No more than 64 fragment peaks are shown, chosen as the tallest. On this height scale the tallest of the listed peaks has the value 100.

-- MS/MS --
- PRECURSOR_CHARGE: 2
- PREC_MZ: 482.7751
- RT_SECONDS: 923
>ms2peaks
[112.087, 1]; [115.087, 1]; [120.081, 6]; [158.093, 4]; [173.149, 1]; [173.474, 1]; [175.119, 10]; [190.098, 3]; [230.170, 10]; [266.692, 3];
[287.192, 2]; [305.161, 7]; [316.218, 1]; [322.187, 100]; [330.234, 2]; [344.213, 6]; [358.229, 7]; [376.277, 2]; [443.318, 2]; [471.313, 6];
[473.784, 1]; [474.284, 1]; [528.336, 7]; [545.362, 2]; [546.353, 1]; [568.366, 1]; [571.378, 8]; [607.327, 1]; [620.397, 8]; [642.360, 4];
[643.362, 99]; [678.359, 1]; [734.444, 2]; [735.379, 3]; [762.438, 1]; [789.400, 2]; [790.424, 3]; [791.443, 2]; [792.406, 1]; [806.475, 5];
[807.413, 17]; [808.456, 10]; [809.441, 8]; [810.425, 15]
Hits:
1. (+229.16)-GALGDFR (confidence 98%)
PTMs: a TMT 6/10/11-plex tag on the N-terminus
Elemental formula: C40[13C]4H70N11[15N]O12
Error: +1.6 ppm
Intensity explained: 71%
Bonds covered: 6 of 6
Protein's organism: Chlamydomonas reinhardtii
Observed mass: 963.536 Da
Residues the ladder does not order: none
Ions assigned:
immonium R-NH3: 112.087
immonium F: 120.081
y1-NH3: 158.093
y1: 175.119
tag ion: 230.170
b1: 287.192
y2-NH3: 305.161
y2: 322.187
a2: 330.234
b2: 358.229
a3: 443.318
b3: 471.313
b4: 528.336
b5: 643.362
y6: 678.359
a6: 762.438
b6: 790.424

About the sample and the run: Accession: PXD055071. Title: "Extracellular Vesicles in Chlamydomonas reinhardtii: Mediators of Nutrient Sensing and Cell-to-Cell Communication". The sample comes from Chlamydomonas reinhardtii. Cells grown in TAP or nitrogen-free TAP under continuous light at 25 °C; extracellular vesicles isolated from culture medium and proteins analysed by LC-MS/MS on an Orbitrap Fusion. Sample details: material: extracellular vesicles from culture medium. The digest was prepared with trypsin. The peptide ions were fragmented by HCD; the mass spectrometer was Orbitrap Fusion.